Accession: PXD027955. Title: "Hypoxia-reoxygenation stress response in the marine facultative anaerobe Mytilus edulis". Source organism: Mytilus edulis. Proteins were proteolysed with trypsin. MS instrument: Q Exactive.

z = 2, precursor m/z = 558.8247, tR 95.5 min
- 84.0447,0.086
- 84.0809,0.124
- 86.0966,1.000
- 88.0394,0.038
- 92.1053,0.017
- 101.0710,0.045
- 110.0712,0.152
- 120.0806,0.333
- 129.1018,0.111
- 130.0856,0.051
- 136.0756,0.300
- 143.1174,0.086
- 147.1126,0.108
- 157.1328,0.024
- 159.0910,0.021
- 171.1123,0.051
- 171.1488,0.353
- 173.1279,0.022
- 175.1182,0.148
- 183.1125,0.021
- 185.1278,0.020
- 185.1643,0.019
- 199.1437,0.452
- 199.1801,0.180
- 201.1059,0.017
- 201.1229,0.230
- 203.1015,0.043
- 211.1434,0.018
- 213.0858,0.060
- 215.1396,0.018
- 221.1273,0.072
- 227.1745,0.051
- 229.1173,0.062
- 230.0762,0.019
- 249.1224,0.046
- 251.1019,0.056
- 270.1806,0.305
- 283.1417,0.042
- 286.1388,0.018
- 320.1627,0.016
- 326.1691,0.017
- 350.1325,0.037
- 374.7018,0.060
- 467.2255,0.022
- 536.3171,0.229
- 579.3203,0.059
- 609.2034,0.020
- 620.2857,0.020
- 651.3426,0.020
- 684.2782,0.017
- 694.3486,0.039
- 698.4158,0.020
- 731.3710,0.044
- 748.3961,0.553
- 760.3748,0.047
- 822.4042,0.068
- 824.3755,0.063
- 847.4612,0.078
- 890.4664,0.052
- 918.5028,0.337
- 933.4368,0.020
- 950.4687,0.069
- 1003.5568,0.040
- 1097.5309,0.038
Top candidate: VVAVPDLTFR
Reliability: firm, 99%
Other candidates: none found
Formula: C52H85N13O14
Intensity explained: 67%
Cleavages seen: 6 of 9
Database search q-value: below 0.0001
Protein's organism: Mytilus edulis
Order taken from the database: L7-F9
Peak labels:
imm L/I	86.10
imm D	88.04
imm F	120.08
VA-CO internal	143.12
VA internal	171.11
a2	171.15
y1	175.12
b2	199.14
DL-CO internal	201.12
PD internal	213.09
LT internal	215.14
TF-CO internal	221.13
DL internal	229.12
TF internal	249.12
b3	270.18
PDL internal	326.17
y6++	374.70
y4	536.32
y5	651.34
y6-NH3	731.37
y6	748.40
y7	847.46
y8	918.50
Looks chimeric with: ILADYFQQDFKER/3 at m/z 558.28, with b2 227.17, y4 579.32, y5 694.35, y6 822.40, y7 950.47, y8 1097.53